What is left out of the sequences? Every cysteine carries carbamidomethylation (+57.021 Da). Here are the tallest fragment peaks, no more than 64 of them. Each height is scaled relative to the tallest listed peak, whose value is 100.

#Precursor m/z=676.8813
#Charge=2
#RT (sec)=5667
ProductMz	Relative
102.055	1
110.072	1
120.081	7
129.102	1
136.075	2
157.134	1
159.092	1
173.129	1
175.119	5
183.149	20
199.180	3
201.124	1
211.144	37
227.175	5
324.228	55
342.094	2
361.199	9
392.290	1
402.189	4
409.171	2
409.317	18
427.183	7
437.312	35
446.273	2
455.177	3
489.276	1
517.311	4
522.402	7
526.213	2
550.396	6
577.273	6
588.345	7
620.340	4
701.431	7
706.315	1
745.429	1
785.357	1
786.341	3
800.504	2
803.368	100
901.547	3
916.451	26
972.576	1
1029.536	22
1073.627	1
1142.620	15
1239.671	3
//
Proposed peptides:
1) LPLLIPESEWR (0.99)
PTMs: none
Molecular formula: C64H101N15O17
Calculated mass: 1351.7500 Da
Intensity explained: 87%
Backbone bonds with an ion: 9 of 10
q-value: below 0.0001
Stretches of unproven order: S8-E9
Labelled peaks: imm(E) at 102.055, imm(W) at 159.092, y_1 at 175.119, a_2 at 183.149, LL-CO internal at 199.180, b_2 at 211.144, LL internal at 227.175, b_3 at 324.228, y_2 at 361.199, y_6^2 at 402.189, a_4 at 409.317, b_4 at 437.312, a_5 at 522.402, b_5 at 550.396, y_4 at 577.273, y_10^2 at 620.340, y_5 at 706.315, y_6-H2O at 785.357, y_6-NH3 at 786.341, y_6 at 803.368, y_7 at 916.451, y_8 at 1029.536, y_9 at 1142.620, y_10 at 1239.671

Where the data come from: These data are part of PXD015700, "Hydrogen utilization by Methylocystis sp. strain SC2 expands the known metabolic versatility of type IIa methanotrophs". The specimen is from Methylocystis hydrogenophila. Sample details: strain: SC2; material: cells. The digestion used trypsin. Instrument | Q Exactive.